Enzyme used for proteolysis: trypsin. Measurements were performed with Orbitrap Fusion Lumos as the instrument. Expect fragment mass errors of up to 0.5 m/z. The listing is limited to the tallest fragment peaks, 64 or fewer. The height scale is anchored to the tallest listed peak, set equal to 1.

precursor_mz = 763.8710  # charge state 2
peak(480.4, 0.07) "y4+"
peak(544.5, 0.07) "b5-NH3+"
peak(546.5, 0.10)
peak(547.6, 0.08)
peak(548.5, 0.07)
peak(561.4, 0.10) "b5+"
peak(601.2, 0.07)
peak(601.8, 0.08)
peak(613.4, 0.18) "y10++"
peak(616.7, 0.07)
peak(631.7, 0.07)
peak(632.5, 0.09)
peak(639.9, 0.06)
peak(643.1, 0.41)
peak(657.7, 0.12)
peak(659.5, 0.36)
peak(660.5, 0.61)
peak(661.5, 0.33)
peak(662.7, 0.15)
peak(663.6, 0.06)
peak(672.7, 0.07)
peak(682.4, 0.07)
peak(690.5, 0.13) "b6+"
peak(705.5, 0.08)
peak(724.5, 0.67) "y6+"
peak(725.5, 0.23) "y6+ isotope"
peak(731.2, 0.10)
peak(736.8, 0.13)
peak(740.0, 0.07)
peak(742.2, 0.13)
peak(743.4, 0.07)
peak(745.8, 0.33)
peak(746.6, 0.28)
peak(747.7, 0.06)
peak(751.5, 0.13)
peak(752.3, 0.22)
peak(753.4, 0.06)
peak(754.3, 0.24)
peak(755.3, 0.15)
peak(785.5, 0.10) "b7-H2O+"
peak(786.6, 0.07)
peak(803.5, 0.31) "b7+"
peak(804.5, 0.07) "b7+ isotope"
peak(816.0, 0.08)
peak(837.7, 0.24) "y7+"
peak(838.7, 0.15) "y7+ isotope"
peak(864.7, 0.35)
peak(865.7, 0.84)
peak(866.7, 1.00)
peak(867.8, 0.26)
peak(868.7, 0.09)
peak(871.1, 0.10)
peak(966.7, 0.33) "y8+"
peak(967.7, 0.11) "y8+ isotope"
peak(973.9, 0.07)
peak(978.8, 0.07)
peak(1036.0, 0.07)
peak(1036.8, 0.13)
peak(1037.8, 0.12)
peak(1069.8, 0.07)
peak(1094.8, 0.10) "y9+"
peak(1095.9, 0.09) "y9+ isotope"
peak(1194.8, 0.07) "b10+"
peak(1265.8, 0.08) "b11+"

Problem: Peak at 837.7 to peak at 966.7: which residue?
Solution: gap=129.0; residue=glutamate (E); residue mass=129.0

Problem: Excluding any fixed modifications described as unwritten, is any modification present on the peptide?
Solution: No modifications to list.

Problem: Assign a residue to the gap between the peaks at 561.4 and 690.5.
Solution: Observed difference: 129.1. Matching residue: glutamate (E). Residue mass: 129.0.

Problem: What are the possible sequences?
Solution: SDVMQELPFFASR - firm

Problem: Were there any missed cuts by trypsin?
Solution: No, none.

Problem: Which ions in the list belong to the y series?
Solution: y4, y6, y7, y8, y9 and y10.